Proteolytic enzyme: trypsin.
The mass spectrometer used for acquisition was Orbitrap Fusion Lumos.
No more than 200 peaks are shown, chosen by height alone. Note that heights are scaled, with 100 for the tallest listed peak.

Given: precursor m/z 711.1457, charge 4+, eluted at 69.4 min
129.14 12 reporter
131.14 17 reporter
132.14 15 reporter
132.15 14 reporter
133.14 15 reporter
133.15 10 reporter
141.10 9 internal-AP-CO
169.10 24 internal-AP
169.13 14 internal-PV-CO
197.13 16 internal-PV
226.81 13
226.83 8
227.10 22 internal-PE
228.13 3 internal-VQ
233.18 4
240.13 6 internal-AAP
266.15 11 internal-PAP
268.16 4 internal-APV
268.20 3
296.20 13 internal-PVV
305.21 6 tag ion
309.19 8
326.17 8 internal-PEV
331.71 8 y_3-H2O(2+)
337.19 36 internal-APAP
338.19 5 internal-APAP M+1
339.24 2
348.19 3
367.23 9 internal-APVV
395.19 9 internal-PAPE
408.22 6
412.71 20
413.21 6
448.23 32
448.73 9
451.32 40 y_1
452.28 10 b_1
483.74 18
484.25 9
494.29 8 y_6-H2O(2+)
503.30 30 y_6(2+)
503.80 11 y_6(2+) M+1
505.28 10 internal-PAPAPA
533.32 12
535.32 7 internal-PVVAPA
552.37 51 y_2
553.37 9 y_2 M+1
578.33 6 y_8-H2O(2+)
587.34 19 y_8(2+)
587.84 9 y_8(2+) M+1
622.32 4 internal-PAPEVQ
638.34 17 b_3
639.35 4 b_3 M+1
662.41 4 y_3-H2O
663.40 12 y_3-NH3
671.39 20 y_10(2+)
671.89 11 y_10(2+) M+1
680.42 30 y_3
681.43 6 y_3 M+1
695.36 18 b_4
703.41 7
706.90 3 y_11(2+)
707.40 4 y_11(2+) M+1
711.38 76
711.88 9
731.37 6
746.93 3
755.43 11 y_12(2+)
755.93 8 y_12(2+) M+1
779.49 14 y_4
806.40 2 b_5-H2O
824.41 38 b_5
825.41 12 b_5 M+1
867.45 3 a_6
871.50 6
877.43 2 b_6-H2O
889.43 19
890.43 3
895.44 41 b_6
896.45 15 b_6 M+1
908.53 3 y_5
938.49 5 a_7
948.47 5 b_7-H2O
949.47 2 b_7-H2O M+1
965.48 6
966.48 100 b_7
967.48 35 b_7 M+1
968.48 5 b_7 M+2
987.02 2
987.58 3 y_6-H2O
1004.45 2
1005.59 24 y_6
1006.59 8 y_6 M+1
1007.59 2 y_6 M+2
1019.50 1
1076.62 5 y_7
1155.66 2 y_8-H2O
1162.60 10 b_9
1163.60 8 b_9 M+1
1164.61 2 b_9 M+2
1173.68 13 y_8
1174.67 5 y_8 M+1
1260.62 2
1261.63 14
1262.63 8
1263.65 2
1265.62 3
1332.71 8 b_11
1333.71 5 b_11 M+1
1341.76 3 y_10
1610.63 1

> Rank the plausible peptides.
[+304.2071]-FGQ[+0.9840]GEAAPVVAPAPAPAPEVQTK[+304.2071], almost certain

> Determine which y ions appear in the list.
y1, y2, y3, y4, y5, y6, y7, y8, y10, y11 and y12.

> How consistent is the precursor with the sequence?
Calculated m/z: 711.1465; error: -1.1 ppm.

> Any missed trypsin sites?
No, none.